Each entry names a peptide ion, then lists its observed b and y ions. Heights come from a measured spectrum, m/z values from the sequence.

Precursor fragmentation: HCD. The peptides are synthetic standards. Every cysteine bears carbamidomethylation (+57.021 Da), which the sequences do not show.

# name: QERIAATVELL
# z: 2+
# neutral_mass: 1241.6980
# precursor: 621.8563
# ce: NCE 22
m/z,abundance,assignment
132.102,41,y1
245.186,210,y2
258.108,5,b2
374.229,69,y3
385.711,17,b7++
435.246,78,b8++
473.297,14,y4
499.767,999,b9++
556.309,434,b10++
574.345,12,y5
598.331,25,b5
645.382,8,y6
669.368,44,b6
770.416,71,b7
869.484,149,b8
985.604,8,y9
998.527,537,b9
1111.611,44,b10

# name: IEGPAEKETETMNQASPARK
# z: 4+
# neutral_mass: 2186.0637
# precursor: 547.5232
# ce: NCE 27
m/z,abundance,assignment
147.113,33,y1
243.134,286,b2
300.155,27,b3
436.241,46,y8++
471.304,133,y4
501.761,17,y9++
542.761,27,b10++
552.285,43,y10++
558.336,191,y5
593.285,41,b11++
597.288,24,b6
597.628,23,y16+++
629.373,128,y6
629.979,85,y17+++
648.986,999,y18+++
658.806,45,b12++
667.330,38,y12++
692.000,396,y19+++
715.827,24,b13++
731.851,24,y13++
757.432,19,y7
779.856,37,b14++
795.899,46,y14++
854.425,22,b8
860.420,22,y15++
871.474,33,y8

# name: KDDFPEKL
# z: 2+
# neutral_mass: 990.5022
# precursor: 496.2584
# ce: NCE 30
m/z,abundance,assignment
132.102,299,y1
244.129,285,b2
260.197,792,y2
302.142,23,b5++
359.156,383,b3
389.239,79,y3
430.711,59,b7++
486.292,749,y4
506.225,633,b4
603.277,105,b5
633.361,387,y5
732.320,999,b6
748.388,188,y6
860.415,241,b7
863.415,508,y7

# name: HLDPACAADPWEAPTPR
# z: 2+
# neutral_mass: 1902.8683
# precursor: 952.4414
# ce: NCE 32
m/z,abundance,assignment
175.119,19,y1
251.150,347,b2
366.177,327,b3
470.272,55,y4
534.267,19,b5
541.309,132,y5
765.335,25,b7
951.399,156,b9
953.484,999,y8
1068.511,58,y9
1139.548,60,y10
1210.585,81,y11
1234.531,32,b11
1370.616,60,y12
1434.611,20,b13
1441.653,28,y13
1538.706,386,y14
1653.733,191,y15
1766.817,23,y16

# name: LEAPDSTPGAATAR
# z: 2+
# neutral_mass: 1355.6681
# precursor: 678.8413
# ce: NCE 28
m/z,abundance,assignment
175.119,131,y1
243.134,439,b2
314.171,217,b3
322.180,94,y7++
522.259,999,y11++
546.299,69,y6
557.778,698,y12++
613.283,65,b6
643.352,859,y7
744.400,94,y8
831.432,174,y9
946.459,220,y10
1043.512,553,y11
1114.549,140,y12

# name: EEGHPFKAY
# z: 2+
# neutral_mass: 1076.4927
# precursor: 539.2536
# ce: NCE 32
m/z,abundance,assignment
182.081,668,y1
253.118,364,y2
259.092,62,b2
313.171,11,y5++
316.114,15,b3
381.213,365,y3
381.700,112,y6++
410.211,118,y7++
413.198,16,b7++
448.717,117,b8++
453.173,433,b4
474.732,68,y8++
528.282,121,y4
550.226,53,b5
625.334,999,y5
697.294,90,b6
762.393,26,y6
819.415,89,y7
825.389,103,b7
896.426,75,b8
948.457,23,y8